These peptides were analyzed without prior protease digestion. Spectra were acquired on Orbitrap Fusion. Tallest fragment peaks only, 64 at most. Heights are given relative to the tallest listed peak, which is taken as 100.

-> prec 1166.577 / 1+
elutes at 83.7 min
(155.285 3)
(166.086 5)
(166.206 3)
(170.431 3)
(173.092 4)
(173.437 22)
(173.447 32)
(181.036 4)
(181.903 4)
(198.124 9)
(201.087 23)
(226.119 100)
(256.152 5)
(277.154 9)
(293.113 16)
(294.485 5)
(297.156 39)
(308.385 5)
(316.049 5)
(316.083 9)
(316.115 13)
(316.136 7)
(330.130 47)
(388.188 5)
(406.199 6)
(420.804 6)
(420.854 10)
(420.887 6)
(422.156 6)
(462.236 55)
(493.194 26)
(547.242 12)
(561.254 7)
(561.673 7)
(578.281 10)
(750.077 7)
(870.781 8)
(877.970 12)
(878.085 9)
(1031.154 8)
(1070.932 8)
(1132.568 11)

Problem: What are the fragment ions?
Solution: 166.086 (y1 +F), 462.236 (y4 +PQA), 201.087 (b2 +AE), 330.130 (b3 +E), 493.194 (b4 +Y), 173.092 (a2), 297.156 (internal PQA), 388.188 (internal EYL-H2O), 406.199 (internal EYL), 422.156 (internal EEY)

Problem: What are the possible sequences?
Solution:
1. AEEYLVPQAF, almost certain

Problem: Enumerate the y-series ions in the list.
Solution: y1 and y4.

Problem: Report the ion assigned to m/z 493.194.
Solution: m/z 493.194: b4, the first 4 residues (AEEY), charge 1+.

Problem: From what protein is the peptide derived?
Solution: Receptor tyrosine-protein kinase erbB-4 (ERBB4, Q15303), residues 1019 to 1028.